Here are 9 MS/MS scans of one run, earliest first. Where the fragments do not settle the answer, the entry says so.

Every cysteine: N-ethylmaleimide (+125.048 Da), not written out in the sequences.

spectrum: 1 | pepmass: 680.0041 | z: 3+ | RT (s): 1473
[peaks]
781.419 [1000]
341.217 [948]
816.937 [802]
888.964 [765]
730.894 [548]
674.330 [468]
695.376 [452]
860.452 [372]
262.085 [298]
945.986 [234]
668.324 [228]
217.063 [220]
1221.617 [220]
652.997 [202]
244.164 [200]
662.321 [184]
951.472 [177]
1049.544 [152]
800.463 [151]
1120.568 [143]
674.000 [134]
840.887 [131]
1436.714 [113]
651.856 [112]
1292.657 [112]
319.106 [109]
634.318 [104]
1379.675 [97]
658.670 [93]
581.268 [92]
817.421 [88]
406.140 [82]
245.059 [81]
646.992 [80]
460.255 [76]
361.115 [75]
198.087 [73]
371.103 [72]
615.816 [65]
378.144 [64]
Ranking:
1) M[Oxidation]NGSATASTSSARPPPPAPPK - very strong
Precursor error: -2.2 ppm
Explained intensity: 75%
Species: Rhodotorula toruloides
Neutral mass: 2036.990 Da
Interpreted peaks:
mz,ion
781.419,y16^2
341.217,y3
816.937,y17^2
888.964,y19^2
730.894,y15^2
674.330,prec-NH3^3
695.376,y14^2
860.452,y18^2
262.085,b2
945.986,y20^2
244.164,y2
800.463,y8
674.000,prec-H2O^3
840.887,b18-NH3^2
651.856,y13^2
319.106,b3
658.670,prec-CH4SO^3
406.140,b4
245.059,b2-NH3
460.255,internal PPPPA
198.087,b2-CH4SO
378.144,a4

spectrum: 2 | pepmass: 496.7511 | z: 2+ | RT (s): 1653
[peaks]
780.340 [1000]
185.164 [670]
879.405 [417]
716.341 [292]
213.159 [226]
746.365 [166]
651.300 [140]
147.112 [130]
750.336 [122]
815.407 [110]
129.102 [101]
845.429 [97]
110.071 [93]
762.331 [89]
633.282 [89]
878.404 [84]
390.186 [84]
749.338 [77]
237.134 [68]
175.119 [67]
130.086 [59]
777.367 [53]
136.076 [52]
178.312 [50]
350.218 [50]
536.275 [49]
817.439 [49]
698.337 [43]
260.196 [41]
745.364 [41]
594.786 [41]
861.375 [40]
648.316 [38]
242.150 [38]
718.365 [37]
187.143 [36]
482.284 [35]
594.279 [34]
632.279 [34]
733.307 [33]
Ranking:
1) IVEDM[Oxidation]ELK - very strong
Precursor error: -2.0 ppm
Explained intensity: 69%
Species: Rhodotorula toruloides
Neutral mass: 991.488 Da
Interpreted peaks:
mz,ion
780.340,y6
185.164,a2
879.405,y7
716.341,y6-CH4SO
213.159,b2
651.300,y5
147.112,y1
815.407,y7-CH4SO
129.102,y1-H2O
762.331,y6-H2O
633.282,y5-H2O
130.086,y1-NH3
536.275,y4
260.196,y2
733.307,b6

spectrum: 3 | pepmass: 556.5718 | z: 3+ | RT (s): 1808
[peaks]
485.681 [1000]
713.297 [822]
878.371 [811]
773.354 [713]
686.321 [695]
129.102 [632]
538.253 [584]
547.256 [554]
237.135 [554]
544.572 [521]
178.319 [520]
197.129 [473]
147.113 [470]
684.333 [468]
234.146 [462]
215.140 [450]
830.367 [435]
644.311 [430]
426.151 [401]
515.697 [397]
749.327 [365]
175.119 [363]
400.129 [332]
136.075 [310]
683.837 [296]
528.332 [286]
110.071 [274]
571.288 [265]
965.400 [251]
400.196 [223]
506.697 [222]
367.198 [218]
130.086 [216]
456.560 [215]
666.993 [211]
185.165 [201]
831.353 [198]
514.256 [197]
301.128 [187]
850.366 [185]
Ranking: no peptide assigned
Neutral mass: 1666.694 Da

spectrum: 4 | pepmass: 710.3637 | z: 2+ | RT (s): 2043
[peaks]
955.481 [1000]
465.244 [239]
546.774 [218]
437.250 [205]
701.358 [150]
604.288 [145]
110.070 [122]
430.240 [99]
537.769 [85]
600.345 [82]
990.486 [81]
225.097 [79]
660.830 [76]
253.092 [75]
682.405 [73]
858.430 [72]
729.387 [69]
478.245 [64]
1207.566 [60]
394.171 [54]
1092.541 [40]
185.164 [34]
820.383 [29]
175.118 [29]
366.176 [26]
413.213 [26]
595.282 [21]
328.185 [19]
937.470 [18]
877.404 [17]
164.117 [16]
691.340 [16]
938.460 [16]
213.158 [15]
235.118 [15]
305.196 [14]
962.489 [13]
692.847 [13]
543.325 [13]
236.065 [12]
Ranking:
1) VLDHPEEGLPASR - very strong
Precursor error: -1.8 ppm
Explained intensity: 95%
Neutral mass: 1418.713 Da
Interpreted peaks:
mz,ion
955.481,y9
465.244,b4
546.774,y10^2
437.250,a4
701.358,prec-H2O^2
604.288,y11^2
110.070,imm H
430.240,y4
537.769,y10-H2O^2
600.345,y6
990.486,b9
225.097,internal DH-CO
660.830,y12^2
253.092,internal DH
858.430,y8
729.387,y7
478.245,y9^2
1207.566,y11
1092.541,y10
185.164,a2
820.383,b7
175.118,y1
366.176,internal LDH
413.213,y4-NH3
595.282,y11-H2O^2
328.185,b3
937.470,y9-H2O
877.404,b8
691.340,b6
938.460,y9-NH3
213.158,b2
235.118,internal HP
962.489,a9
543.325,y5

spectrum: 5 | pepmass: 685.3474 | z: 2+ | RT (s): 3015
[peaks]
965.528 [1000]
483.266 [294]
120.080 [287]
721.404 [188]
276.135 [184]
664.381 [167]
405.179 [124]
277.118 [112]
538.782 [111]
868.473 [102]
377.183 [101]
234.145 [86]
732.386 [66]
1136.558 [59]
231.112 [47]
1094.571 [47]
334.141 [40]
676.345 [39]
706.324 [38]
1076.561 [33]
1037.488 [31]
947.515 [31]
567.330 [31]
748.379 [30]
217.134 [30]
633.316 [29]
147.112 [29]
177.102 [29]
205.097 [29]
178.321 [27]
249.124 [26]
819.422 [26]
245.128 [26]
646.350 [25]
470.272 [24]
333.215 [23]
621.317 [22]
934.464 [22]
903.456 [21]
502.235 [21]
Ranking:
1) AGFEPFGPPHVSK - very strong
Precursor error: -1.7 ppm
Explained intensity: 93%
Neutral mass: 1368.680 Da
Interpreted peaks:
mz,ion
965.528,y9
483.266,y9^2
120.080,imm F
721.404,y7
276.135,b3
664.381,y6
405.179,b4
277.118,internal FE
538.782,y10-H2O^2
868.473,y8
377.183,a4
234.145,y2
1136.558,b11
1094.571,y10
334.141,internal GFE
676.345,prec-H2O^2
706.324,b7
1076.561,y10-H2O
1037.488,b10
947.515,y9-H2O
567.330,y5
217.134,internal PF-CO
633.316,internal PFGPPH
147.112,y1
177.102,internal GF-CO
205.097,internal GF
249.124,internal FE-CO
245.128,internal PF
470.272,y4
333.215,y3
621.317,y11^2
502.235,b5

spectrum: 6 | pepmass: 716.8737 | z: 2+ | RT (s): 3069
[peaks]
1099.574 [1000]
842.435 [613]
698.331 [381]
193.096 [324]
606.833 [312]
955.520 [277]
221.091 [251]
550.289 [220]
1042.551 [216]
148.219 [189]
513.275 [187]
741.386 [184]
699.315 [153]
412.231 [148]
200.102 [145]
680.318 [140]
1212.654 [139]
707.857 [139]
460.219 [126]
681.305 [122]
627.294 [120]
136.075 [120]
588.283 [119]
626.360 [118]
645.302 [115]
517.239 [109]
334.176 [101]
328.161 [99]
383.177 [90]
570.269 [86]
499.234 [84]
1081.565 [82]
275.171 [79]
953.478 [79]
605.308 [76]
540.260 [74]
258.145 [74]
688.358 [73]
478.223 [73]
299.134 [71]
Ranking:
1) GYIGSITDITHQK - very strong
Precursor error: -2.1 ppm
Explained intensity: 66%
Neutral mass: 1431.733 Da
Interpreted peaks:
mz,ion
1099.574,y10
842.435,y7
193.096,a2
606.833,y11^2
955.520,y8
221.091,b2
550.289,y10^2
1042.551,y9
513.275,y4
741.386,y6
412.231,y3
1212.654,y11
460.219,b5-H2O
136.075,imm Y
626.360,y5
334.176,b3
1081.565,y10-H2O
275.171,y2
258.145,y2-NH3
688.358,y12^2
478.223,b5

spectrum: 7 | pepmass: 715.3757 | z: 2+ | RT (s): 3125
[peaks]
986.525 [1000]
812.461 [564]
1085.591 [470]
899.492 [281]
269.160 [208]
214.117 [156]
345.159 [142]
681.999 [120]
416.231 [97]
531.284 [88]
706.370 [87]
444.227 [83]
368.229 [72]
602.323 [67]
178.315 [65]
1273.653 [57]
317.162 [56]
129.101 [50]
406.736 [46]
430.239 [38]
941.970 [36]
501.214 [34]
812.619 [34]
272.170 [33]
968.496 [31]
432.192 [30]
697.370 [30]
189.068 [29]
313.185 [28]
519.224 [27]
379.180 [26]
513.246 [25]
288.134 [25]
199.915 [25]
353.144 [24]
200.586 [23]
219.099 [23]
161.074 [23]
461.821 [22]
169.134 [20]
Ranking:
1) GVGMVSSPLATSAPR - very strong
Precursor error: -1.9 ppm
Explained intensity: 80%
Neutral mass: 1428.737 Da
Interpreted peaks:
mz,ion
986.525,y10
812.461,y8
1085.591,y11
899.492,y9
214.117,b3
345.159,b4
416.231,a5
531.284,y5
706.370,prec-H2O^2
444.227,b5
602.323,y6
1273.653,y13
317.162,a4
129.101,a2
406.736,y8^2
430.239,y4
272.170,y2
189.068,internal GM
513.246,b6-H2O
288.134,internal VGM
161.074,internal GM-CO

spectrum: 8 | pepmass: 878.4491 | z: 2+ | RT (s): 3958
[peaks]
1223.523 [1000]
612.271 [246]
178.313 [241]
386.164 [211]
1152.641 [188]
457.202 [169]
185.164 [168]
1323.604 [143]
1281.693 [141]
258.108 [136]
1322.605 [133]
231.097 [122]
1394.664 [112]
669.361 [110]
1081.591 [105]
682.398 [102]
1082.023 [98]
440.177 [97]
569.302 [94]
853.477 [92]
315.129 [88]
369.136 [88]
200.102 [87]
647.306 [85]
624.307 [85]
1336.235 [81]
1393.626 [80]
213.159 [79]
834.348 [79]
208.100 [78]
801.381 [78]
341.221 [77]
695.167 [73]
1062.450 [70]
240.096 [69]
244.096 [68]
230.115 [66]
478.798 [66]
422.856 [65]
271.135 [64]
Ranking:
1) TEMLEAAQTVIDLHGK - weak
2) TEMLEAAQTVIDIHGK - weak
Neutral mass: 1754.884 Da
Interpreted peaks, taking the likeliest candidate:
mz,ion
1152.641,y11
1281.693,y12
231.097,b2
1081.591,y10
682.398,y6
569.302,y5

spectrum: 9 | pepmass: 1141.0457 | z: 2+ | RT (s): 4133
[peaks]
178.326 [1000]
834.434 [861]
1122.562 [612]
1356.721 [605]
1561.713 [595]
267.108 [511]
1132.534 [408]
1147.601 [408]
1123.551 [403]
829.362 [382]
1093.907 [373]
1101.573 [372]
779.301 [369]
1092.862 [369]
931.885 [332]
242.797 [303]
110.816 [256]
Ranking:
1) HEYFSDAQGVGQENLFNVVK - weak
Neutral mass: 2280.077 Da
Interpreted peaks:
mz,ion
267.108,b2
1132.534,prec-NH3^2
1147.601,y10
829.362,b15-H2O^2
779.301,b6

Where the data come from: Species in the dataset: Yarrowia lipolytica and Rhodotorula toruloides. Sample conditions: strain: IFO0880; material: cells; method: label-free data-dependent acquisition, Orbitrap Fusion Lumos. The protein sample was treated with trypsin for digestion. Peptides were fragmented with HCD.